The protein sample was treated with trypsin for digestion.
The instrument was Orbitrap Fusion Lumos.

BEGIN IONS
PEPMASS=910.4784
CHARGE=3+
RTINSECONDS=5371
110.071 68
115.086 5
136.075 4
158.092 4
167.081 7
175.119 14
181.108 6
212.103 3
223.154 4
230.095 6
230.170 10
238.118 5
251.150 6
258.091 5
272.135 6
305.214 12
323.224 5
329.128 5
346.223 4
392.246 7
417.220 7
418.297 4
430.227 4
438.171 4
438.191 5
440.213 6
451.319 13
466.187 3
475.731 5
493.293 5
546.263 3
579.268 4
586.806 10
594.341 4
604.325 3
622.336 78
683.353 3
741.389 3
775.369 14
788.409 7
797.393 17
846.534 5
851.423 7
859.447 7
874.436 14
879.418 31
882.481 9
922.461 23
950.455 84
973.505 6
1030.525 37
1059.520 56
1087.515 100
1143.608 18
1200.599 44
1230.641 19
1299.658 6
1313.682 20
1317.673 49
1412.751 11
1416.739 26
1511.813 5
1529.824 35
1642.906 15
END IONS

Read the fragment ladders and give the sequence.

The neutral mass calculated from the precursor m/z 910.4784 and charge 3+ is 2728.413 Da.

y series, read from the C-terminus, starting from water plus a proton (19.018):
y1 175.119: +156.101 = R
y3 417.220: +242.101 = maybe N + Q; order not shown
y4 546.263: +129.043 = E
y(n) 775.369: +229.106 = maybe Q + T; order not shown
y(n) 874.436: +99.067 = V
y(n) 973.505: +99.069 = V
y(n) 1030.525: +57.020 = G
y(n) 1143.608: +113.083 = L/I
y(n) 1230.641: +87.033 = S
y(n) 1317.673: +87.032 = S
y(n) 1416.739: +99.066 = V
y(n) 1529.824: +113.085 = L/I
y(n) 1642.906: +113.082 = L/I
What is left from the last y ion to MH+: 1086.51 = an unread stretch

Starting from a proton (1.007), the b series reads from the N-terminus:
b1 392.246: +391.239 = S with the terminal +304.21
b2 493.293: +101.047 = T
b3 622.336: +129.043 = E
b5 879.418: +257.082 = maybe C(+57.02) + P, or E + Q; order not shown
b6 950.455: +71.037 = A
b7 1087.515: +137.060 = H
b8 1200.599: +113.084 = L/I
b9 1313.682: +113.083 = L/I
b10 1412.751: +99.069 = V

Reading, N- to C-terminus: [TMTpro]-STE(257.082 Da)AHLLVSSLGVV(229.106 Da)E(242.101 Da)R (unresolved stretches are given as masses). Each L may be isoleucine.

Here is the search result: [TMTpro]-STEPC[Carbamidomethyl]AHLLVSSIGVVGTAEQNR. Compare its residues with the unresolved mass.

257.082 = PC[Carbamidomethyl] (calculated 257.083)
229.106 = GTA (calculated 229.106)
242.101 = QN (calculated 242.102)
Total: 2728.414 Da calculated, 2728.413 Da from the precursor.

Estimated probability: 0.99
Assigned peaks: 175.119 is y1, 417.220 is y3, 546.263 is y4, 775.369 is y7, 874.436 is y8, 973.505 is y9, 1030.525 is y10, 1143.608 is y11, 1230.641 is y12, 1317.673 is y13, 1416.739 is y14, 1529.824 is y15, 1642.906 is y16, 392.246 is b1, 493.293 is b2, 622.336 is b3, 879.418 is b5, 950.455 is b6, 1087.515 is b7, 1200.599 is b8, 1313.682 is b9, 1412.751 is b10, 158.092 is y1-17, 272.135 is y2-17, 1299.658 is y13-18, 1511.813 is y15-18, 604.325 is b3-18, 741.389 is b11-18^2, 594.341 is a3, 851.423 is a5, 922.461 is a6, 1059.520 is a7, 223.154 is internal HL-28, 230.095 is internal PC[Carbamidomethyl]-28, 251.150 is internal HL, 258.091 is internal PC[Carbamidomethyl], 329.128 is internal PC[Carbamidomethyl]A, 466.187 is internal PC[Carbamidomethyl]AH, 579.268 is internal PC[Carbamidomethyl]AHL, 110.071 is imm(H), 305.214 is whole tag